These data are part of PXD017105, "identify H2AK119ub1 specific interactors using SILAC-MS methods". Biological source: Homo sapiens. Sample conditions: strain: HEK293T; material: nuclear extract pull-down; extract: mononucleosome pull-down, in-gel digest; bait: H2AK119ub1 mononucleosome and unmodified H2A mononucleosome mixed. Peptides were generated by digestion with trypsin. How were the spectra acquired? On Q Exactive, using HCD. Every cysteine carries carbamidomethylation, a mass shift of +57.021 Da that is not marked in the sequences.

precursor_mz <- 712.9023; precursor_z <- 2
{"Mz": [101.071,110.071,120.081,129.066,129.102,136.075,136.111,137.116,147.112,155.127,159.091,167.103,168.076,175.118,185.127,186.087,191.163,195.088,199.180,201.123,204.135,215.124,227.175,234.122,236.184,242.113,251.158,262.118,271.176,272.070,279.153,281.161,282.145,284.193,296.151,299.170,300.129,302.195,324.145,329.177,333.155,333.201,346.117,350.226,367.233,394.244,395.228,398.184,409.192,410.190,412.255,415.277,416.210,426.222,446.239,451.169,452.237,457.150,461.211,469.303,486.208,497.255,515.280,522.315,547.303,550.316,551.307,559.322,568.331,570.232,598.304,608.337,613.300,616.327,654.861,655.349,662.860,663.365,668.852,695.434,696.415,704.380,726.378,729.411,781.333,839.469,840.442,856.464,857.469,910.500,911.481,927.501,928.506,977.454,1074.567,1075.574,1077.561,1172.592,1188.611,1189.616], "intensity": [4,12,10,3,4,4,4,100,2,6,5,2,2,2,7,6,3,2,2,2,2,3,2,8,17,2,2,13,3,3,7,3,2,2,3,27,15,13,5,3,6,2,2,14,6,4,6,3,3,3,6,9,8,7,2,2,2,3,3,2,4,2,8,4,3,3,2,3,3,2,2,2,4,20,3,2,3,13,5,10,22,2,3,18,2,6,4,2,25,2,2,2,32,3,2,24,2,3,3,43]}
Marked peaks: 185.127 is y1, 329.177 is y3, 416.210 is y4, 515.280 is y5, 616.327 is y6, 729.411 is y7, 857.469 is y8, 928.506 is y9, 1075.574 is y10, 1189.616 is y11, 663.365 is y12²⁺, 236.184 is b2, 350.226 is b3, 568.331 is b5, 840.442 is y8-NH3, 910.500 is y9-H2O, 911.481 is y9-NH3, 1172.592 is y11-NH3, 333.201 is b3-NH3, 550.316 is b5-H2O, 551.307 is b5-NH3, 704.380 is p-NH3²⁺, 333.155 is int(NFA), 461.211 is int(NFAQ), 101.071 is immonium Q, 120.081 is immonium F
Peptide matches:
- VK[Label:13C(6)15N(2)]NFAQLTVSGSR[Label:13C(6)15N(4)]: 99%
Precursor error: -0.1 ppm; Bond coverage: 11 of 12; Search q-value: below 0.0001; From protein: Replication factor C subunit 4 (RFC4, P35249); Location: 123-135; Neutral mass: 1423.790 Da; Order not shown by the fragments: G11-S12